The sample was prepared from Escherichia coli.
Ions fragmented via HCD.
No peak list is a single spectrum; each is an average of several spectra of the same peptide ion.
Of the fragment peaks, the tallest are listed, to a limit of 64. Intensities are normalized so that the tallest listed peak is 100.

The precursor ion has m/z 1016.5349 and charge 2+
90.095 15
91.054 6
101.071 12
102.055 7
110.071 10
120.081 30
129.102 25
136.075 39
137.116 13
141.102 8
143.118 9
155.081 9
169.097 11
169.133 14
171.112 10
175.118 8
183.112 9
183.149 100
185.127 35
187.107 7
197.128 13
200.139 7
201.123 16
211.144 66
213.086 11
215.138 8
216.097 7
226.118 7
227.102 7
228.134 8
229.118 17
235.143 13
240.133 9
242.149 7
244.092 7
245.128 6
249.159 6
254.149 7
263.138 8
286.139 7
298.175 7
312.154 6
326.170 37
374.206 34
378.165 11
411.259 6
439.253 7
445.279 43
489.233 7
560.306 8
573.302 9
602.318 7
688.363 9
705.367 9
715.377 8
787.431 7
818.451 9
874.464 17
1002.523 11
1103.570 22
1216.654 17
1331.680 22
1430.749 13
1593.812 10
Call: LDPIYVDLTQSVQDFLR(+10)
Assignment confidence: 99%
Modified residues: a heavy SILAC label on R17
Theoretical neutral mass: 2031.0552 Da
Protein match: Multidrug resistance protein MdtE (mdtE, P37636)
Protein positions: 205-221
Residues the ladder does not order: L1-D2, F15-L16
Annotated peaks:
445.279 y_3+
136.075 imm. Y
326.170 b_3+
185.127 y_1+
374.206 int PIY
120.081 imm. F
1331.680 y_11+
1103.570 y_9+
1216.654 y_10+
874.464 y_7+
229.118 b_2+
201.123 a_2+
1430.749 y_12+
101.071 imm. Q
378.165 int YVD
1002.523 y_8+
1593.812 y_13+
688.363 y_5+
560.306 y_4+
298.175 a_3+
489.233 int DPIY
787.431 y_6+
602.318 b_5+
439.253 b_4+
411.259 a_4+